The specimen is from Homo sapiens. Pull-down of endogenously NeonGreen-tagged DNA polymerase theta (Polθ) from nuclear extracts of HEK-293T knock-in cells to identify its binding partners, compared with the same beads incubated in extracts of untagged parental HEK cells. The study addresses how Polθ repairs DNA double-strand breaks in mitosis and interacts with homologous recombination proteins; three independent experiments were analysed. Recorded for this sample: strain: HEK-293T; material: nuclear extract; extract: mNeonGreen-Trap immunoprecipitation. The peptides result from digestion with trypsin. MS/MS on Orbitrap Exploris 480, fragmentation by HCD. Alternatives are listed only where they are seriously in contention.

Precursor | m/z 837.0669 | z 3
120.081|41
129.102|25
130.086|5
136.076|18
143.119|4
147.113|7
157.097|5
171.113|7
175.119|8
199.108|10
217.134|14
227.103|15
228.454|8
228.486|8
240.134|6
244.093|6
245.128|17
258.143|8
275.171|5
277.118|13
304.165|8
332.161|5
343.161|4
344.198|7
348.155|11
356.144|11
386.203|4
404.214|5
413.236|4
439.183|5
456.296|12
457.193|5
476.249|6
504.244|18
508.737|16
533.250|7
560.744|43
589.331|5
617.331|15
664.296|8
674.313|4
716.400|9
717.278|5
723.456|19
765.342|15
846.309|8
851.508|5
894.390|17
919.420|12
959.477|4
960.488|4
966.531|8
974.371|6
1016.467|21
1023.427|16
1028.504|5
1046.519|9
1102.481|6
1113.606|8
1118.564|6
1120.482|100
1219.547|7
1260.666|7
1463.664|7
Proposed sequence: GVFEAIVDQSPFVPEETMEEQK - 99%
Modified residues: none
Share of listed intensity explained: 74%
Bond coverage: 17 of 21
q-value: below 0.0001
Precursor neutral mass: 2508.179 Da
Order taken from the database: G1-V2, E4-A5, D8-Q9, P11-F12
Peak identities:
120.081	imm(F)
129.102	a(2)
130.086	y(1)-NH3
147.113	y(1)
157.097	b(2)
199.108	internal PE-CO
217.134	internal PF-CO
227.103	internal PE
244.093	internal DQ
245.128	internal PF
258.143	y(2)-NH3
275.171	y(2)
277.118	internal FE
304.165	b(3)
332.161	internal SPF
343.161	internal VDQ
344.198	internal PFV
348.155	internal FEA
356.144	internal PEE
386.203	y(3)-H2O
404.214	y(3)
413.236	internal EAIV
439.183	y(7)-NH3^2
457.193	internal PEET
476.249	a(5)
504.244	b(5)
533.250	y(4)
560.744	y(9)^2
589.331	a(6)
617.331	b(6)
664.296	y(5)
716.400	b(7)
717.278	internal PEETME
765.342	y(6)
894.390	y(7)
959.477	b(9)
960.488	b(9) isotope
1023.427	y(8)
1028.504	b(10)-H2O
1046.519	b(10)
1102.481	y(9)-H2O
1120.482	y(9)
1219.547	y(10)
1463.664	y(12)